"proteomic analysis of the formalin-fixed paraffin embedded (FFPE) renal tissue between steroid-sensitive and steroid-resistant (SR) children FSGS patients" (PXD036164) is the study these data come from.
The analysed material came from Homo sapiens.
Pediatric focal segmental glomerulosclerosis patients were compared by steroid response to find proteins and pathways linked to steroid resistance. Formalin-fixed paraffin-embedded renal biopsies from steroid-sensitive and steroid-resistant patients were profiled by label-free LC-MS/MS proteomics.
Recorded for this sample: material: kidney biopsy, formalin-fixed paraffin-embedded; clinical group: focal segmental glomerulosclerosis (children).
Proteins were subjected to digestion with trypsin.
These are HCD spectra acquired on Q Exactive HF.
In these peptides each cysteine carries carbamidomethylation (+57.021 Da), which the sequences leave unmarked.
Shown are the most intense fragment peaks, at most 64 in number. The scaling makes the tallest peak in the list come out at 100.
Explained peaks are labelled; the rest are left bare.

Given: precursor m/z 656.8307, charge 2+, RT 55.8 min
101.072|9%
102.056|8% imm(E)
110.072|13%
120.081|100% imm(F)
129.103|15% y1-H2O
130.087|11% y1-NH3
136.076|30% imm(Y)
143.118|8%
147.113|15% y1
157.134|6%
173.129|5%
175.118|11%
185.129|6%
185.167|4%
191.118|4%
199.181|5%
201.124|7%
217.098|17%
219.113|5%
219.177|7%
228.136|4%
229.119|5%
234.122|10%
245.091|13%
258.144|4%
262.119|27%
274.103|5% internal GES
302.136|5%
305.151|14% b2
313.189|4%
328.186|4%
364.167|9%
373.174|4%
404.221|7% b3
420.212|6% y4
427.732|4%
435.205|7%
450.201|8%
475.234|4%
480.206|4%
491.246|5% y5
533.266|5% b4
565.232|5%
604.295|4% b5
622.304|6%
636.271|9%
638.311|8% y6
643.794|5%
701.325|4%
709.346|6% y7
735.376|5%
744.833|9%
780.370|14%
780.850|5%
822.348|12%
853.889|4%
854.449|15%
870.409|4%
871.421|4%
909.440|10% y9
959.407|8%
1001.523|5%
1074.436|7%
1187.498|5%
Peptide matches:
#1 [Formyl]-LYVEAAFAGESK | fairly confident
Modifications: formylation on the N-terminus | Molecular formula: C60H89N13O20 | Error: +9.3 ppm | Bond coverage: 8 of 11 | From protein: Neprilysin (MME, P08473) | Position in protein: 426-437 | Taxon: Homo sapiens